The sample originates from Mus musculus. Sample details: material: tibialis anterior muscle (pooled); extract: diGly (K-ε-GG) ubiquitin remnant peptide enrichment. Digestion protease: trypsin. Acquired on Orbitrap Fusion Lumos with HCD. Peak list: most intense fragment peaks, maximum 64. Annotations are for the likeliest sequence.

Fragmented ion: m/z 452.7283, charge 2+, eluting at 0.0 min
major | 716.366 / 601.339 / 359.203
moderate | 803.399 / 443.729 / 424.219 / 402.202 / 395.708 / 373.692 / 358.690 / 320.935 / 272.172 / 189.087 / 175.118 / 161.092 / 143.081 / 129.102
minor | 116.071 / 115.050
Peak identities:
- 161.092: a2
- 175.118: y1
- 189.087: b2
- 272.172: y2
- 358.690: y5^2
- 359.203: y3
- 402.202: y6^2
- 601.339: y4
- 716.366: y5
- 803.399: y6
Putative peptide: TSDK[GG]SPR [99%]
Share of listed intensity explained: 70%
Backbone bonds with an ion: 6 of 6
Organism: Mus musculus
Precursor neutral mass: 903.442 Da
Residues whose order the peaks leave open: none